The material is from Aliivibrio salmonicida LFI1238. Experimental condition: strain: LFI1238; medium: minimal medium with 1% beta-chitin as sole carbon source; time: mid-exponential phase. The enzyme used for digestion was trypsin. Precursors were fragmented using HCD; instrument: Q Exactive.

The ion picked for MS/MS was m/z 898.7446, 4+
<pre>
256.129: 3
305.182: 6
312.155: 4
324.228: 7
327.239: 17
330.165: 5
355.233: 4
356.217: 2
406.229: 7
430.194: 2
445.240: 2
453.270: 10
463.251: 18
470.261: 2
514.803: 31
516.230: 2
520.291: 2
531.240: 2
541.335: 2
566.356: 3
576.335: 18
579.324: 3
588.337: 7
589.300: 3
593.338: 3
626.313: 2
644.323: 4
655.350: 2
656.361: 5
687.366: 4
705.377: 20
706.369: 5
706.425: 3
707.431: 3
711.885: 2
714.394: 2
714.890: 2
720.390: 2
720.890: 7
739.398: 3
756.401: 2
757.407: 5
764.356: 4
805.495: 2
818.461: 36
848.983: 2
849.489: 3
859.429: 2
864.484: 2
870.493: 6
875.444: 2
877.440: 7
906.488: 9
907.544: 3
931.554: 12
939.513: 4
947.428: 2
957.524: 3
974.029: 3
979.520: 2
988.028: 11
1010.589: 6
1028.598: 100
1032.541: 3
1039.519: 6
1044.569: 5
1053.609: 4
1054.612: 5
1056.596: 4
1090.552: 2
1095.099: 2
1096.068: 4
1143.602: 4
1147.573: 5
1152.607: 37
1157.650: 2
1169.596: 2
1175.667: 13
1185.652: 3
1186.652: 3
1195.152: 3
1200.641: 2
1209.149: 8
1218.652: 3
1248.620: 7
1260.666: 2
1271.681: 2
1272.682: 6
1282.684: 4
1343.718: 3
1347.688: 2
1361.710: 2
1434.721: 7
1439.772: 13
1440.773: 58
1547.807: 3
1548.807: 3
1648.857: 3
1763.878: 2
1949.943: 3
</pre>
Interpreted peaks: 305.18 y3 | 406.23 y4 | 463.25 y5 | 576.34 y6 | 705.38 y7 | 818.46 y8 | 931.55 y9 | 1028.60 y10 | 514.80 y10 2+ | 1175.67 y11 | 588.34 y11 2+ | 541.34 b5 | 656.36 b6 | 757.41 b7 | 870.49 b8 | 957.52 b9 | 1056.60 b10 | 1157.65 b11 | 579.32 b11 2+ | 714.39 b14 2+ | 848.98 b16 2+ | 906.49 b17 2+ | 988.03 b18 2+ | 1044.57 b19 2+ | 1095.10 b20 2+ | 1152.61 b21 2+ | 1209.15 b22 2+ | 1282.68 b23 2+ | 445.24 y5-H2O | 687.37 y7-H2O | 1010.59 y10-H2O | 739.40 b7-H2O | 939.51 b9-H2O | 470.26 b9-H2O 2+ | 520.29 b10-NH3 2+ | 1143.60 b21-H2O 2+ | 1200.64 b22-NH3 2+ | 312.16 int. DTI-H2O | 324.23 int. PIL | 330.17 int. DTI | 356.22 int. ILE | 430.19 int. KGED | 453.27 int. PILE | 566.36 int. PILEL | 714.89 b14 2+ iso1 | 849.49 b16 2+ iso1
Proposed peptide: IIKGEDTISVTGNVLRDYLTDLFPILELGTSAK
Assignment confidence: 99%
Calculated mass: 3590.9447 Da
Error: +1.3 ppm
Backbone bonds with an ion: 23 of 32
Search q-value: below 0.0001
Source protein: Isocitrate dehydrogenase [NADP] (icd, B6EIM0)
Measured neutral mass: 3590.949 Da
Order not fixed by the main ion series: I1-E5, G12-V14, L15-R16, S31-K33